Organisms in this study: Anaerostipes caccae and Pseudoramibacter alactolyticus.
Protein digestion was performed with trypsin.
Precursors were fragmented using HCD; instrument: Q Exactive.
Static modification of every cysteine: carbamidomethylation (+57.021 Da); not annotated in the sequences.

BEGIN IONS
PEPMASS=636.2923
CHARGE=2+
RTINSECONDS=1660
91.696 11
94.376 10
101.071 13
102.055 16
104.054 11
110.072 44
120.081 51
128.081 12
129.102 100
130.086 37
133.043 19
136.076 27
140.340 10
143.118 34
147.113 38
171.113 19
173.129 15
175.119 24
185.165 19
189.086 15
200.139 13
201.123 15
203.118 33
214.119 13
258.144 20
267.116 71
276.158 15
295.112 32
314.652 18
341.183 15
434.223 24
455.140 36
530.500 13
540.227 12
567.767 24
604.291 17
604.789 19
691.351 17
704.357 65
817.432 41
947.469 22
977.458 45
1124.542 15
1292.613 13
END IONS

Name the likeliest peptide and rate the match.
  M(ox)FCIGNVSAEK [confident, 99%]

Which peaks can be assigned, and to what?
- imm(E), 102.055
- imm(M), 104.054
- imm(F), 120.081
- y1-H2O+, 129.102
- y1-NH3+, 130.086
- imm(C(cam)), 133.043
- int(IG-CO), 143.118
- y1+, 147.113
- int(IG), 171.113
- int(NV), 214.119
- y2-H2O+, 258.144
- a2+, 267.116
- y2+, 276.158
- b2+, 295.112
- y4+, 434.223
- b3+, 455.140
- precursor-CH4SO++, 604.291
- precursor-CH4SO++ iso1, 604.789
- y7+, 704.357
- y8+, 817.432
- y9+, 977.458
- y10+, 1124.542

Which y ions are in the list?
y1, y2, y4, y7, y8, y9 and y10.

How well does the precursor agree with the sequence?
The deviation from the calculated m/z of 636.2916 is +1.1 ppm.

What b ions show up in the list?
b2 and b3.